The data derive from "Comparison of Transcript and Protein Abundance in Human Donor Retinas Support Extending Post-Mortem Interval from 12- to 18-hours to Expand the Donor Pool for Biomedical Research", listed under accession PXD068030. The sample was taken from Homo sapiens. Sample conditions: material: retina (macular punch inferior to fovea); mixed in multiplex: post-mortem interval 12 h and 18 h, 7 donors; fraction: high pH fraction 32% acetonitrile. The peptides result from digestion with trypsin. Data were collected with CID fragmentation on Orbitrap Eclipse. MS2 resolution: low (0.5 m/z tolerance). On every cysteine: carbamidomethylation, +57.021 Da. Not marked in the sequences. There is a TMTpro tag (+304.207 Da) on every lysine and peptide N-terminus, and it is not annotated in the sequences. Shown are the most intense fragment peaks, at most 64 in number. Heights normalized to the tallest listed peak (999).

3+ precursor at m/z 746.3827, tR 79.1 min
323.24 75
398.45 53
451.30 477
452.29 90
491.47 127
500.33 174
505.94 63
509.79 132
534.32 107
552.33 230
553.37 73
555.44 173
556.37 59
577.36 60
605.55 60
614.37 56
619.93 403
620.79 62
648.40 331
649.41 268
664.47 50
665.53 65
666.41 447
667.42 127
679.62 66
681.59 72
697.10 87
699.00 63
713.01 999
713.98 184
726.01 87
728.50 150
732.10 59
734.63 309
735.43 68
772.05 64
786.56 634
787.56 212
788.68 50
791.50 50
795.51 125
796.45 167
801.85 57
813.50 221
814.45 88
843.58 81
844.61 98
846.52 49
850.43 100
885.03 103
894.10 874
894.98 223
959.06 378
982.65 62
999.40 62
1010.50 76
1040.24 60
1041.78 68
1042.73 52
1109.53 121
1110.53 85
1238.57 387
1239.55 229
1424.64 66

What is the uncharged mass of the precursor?
2236.126 Da [(m/z − 1.00728) × 3].

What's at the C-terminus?
K, lysine.

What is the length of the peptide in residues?
Peptide length = 13 residues.

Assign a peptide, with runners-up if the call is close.
NSASWCVEWFNTK
How sure: 0.99

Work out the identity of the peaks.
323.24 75 ?
398.45 53 ?
451.30 477 y1
452.29 90 y1 isotope
491.47 127 ?
500.33 174 y5(2+)
505.94 63 b6(2+)
509.79 132 ?
534.32 107 y2-18
552.33 230 y2
553.37 73 y2 isotope
555.44 173 b7(2+)
556.37 59 ?
577.36 60 b3
605.55 60 ?
614.37 56 y7(2+)
619.93 403 b8(2+)
620.79 62 ?
648.40 331 y3-18
649.41 268 ?
664.47 50 b4
665.53 65 ?
666.41 447 y3
667.42 127 y3 isotope
679.62 66 ?
681.59 72 ?
697.10 87 ?
699.00 63 ?
713.01 999 b9(2+)
713.98 184 ?
726.01 87 ?
728.50 150 ?
732.10 59 ?
734.63 309 ?
735.43 68 ?
772.05 64 ?
786.56 634 b10(2+)
787.56 212 ?
788.68 50 ?
791.50 50 ?
795.51 125 y4-18
796.45 167 y4-17
801.85 57 ?
813.50 221 y4
814.45 88 y4 isotope
843.58 81 b11(2+)
844.61 98 ?
846.52 49 ?
850.43 100 b5
885.03 103 b12-18(2+)
894.10 874 b12(2+)
894.98 223 ?
959.06 378 ?
982.65 62 ?
999.40 62 ?
1010.50 76 b6
1040.24 60 ?
1041.78 68 ?
1042.73 52 ?
1109.53 121 b7
1110.53 85 b7 isotope
1238.57 387 b8
1239.55 229 b8 isotope
1424.64 66 b9

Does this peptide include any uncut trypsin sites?
Missed sites: 0.